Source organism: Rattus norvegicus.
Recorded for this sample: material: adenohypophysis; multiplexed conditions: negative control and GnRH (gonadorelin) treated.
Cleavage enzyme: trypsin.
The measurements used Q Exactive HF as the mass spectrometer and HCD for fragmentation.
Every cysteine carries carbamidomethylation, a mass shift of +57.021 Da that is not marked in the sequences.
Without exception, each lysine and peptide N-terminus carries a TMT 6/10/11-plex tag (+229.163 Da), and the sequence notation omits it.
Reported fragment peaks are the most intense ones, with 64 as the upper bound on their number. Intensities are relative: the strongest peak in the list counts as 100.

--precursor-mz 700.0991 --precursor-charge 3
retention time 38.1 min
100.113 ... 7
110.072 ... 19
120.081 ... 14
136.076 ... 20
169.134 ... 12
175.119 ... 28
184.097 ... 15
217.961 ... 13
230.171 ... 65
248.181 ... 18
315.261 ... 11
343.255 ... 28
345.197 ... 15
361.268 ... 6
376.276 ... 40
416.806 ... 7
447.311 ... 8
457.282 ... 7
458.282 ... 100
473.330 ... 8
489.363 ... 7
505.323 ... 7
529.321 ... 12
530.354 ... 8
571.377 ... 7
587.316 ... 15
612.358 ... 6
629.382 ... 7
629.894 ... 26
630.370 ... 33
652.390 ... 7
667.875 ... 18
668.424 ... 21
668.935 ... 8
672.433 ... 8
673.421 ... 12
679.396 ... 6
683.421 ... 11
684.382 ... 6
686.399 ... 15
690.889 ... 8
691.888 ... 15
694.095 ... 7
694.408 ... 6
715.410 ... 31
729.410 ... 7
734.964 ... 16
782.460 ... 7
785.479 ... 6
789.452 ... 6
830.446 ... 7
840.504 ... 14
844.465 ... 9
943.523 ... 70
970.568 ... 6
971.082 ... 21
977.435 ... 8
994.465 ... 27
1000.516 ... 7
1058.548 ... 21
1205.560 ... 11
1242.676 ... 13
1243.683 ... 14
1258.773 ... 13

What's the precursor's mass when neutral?
2097.275 Da, where the mass equals 3 times (m/z − 1.00728).

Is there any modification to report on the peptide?
No modifications to list.

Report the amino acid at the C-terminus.
K (lysine).

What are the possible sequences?
DIATPIPAEEVKK (confidence 99%)

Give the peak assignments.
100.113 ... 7 unknown
110.072 ... 19 unknown
120.081 ... 14 unknown
136.076 ... 20 unknown
169.134 ... 12 unknown
175.119 ... 28 unknown
184.097 ... 15 unknown
217.961 ... 13 unknown
230.171 ... 65 cleaved tag
248.181 ... 18 unknown
315.261 ... 11 unknown
343.255 ... 28 unknown
345.197 ... 15 b1
361.268 ... 6 unknown
376.276 ... 40 y1
416.806 ... 7 y3(2+)
447.311 ... 8 unknown
457.282 ... 7 unknown
458.282 ... 100 b2
473.330 ... 8 unknown
489.363 ... 7 unknown
505.323 ... 7 unknown
529.321 ... 12 b3
530.354 ... 8 unknown
571.377 ... 7 unknown
587.316 ... 15 unknown
612.358 ... 6 b4-18
629.382 ... 7 unknown
629.894 ... 26 y7(2+)
630.370 ... 33 b4
652.390 ... 7 unknown
667.875 ... 18 unknown
668.424 ... 21 unknown
668.935 ... 8 unknown
672.433 ... 8 unknown
673.421 ... 12 unknown
679.396 ... 6 unknown
683.421 ... 11 unknown
684.382 ... 6 unknown
686.399 ... 15 unknown
690.889 ... 8 unknown
691.888 ... 15 unknown
694.095 ... 7 precursor-18(3+)
694.408 ... 6 unknown
715.410 ... 31 unknown
729.410 ... 7 unknown
734.964 ... 16 y9(2+)
782.460 ... 7 unknown
785.479 ... 6 y10(2+)
789.452 ... 6 unknown
830.446 ... 7 unknown
840.504 ... 14 b6
844.465 ... 9 unknown
943.523 ... 70 unknown
970.568 ... 6 unknown
971.082 ... 21 unknown
977.435 ... 8 unknown
994.465 ... 27 unknown
1000.516 ... 7 unknown
1058.548 ... 21 unknown
1205.560 ... 11 unknown
1242.676 ... 13 unknown
1243.683 ... 14 unknown
1258.773 ... 13 y7
Probable co-eluting peptide: LDIDSAPITAR, charge 2, m/z 700.90; its peaks: y1 175.119, b4 686.399, y7 715.410, b6 844.465, y9 943.523, y10 1058.548